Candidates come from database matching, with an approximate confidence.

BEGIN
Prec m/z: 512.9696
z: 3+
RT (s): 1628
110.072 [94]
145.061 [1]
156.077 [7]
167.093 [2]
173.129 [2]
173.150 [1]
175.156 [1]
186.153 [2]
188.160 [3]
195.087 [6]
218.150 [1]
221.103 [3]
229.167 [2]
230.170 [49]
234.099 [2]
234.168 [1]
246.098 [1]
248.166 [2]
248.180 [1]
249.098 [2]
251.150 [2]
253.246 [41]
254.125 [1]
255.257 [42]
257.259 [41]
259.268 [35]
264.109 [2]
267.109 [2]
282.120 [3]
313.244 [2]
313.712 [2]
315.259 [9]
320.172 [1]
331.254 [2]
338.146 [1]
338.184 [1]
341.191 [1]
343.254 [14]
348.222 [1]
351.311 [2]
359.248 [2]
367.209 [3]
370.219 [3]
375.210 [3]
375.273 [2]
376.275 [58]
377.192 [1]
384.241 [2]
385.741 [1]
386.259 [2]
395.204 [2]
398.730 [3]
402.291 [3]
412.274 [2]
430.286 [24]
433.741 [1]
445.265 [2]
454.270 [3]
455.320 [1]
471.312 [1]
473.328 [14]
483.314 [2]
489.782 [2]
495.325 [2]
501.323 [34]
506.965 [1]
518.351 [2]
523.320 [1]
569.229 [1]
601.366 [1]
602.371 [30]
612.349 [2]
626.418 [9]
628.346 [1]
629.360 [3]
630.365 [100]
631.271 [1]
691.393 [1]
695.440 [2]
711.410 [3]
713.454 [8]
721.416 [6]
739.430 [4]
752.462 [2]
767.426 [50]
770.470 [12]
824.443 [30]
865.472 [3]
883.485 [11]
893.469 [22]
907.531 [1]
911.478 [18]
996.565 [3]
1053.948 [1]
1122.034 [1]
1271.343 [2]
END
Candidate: (tmt)-LSAEHGSLHK(tmt) (confidence 0.99)
Modified residues: a TMT 6/10/11-plex tag on the N-terminus and a TMT 6/10/11-plex tag on K10; Elemental formula: C62[13C]8H115N17[15N]2O19; Matched intensity: 72%; Observed mass: 1535.887 Da; Residues whose order the peaks leave open: L8-H9
Fragment assignments: 630.365 b4+, 110.072 immonium H, 376.275 y1+, 767.426 b5+, 230.170 tag ion, 501.323 b3+, 602.371 a4+, 824.443 b6+, 430.286 b2+, 893.469 b7-H2O+, 911.478 b7+, 343.254 b1+, 473.328 a3+, 770.470 y5+, 883.485 a7+, 626.418 y3+, 315.259 a1+, 713.454 y4+, 195.087 int. HG, 739.430 a5+, 375.210 b5-H2O++, 454.270 y6++, 282.120 int. HGS, 402.291 a2+, 483.314 b3-H2O+, 264.109 int. HGS-H2O, 752.462 y5-H2O+, 395.204 int. HGSL, 267.109 int. EH, 495.325 y2-H2O+, 251.150 int. LH, 167.093 int. HG-CO, 445.265 y6-H2O++, 412.274 b2-H2O+, 695.440 y4-H2O+, 249.098 int. EH-H2O, 359.248 y1-NH3+, 313.712 y3++, 612.349 b4-H2O+, 385.741 y5++, 348.222 y4-H2O++, 320.172 int. SLH-H2O, 338.184 int. SLH, 907.531 y6+, 145.061 int. GS, 506.965 p-H2O+++, 338.146 int. AEH

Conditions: Organism: Lathyrus oleraceus subsp. oleraceus. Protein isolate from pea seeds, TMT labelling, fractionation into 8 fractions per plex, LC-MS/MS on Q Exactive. Recorded for this sample: material: seed protein isolate. The protease here was trypsin. Tandem mass spectra were obtained on Q Exactive.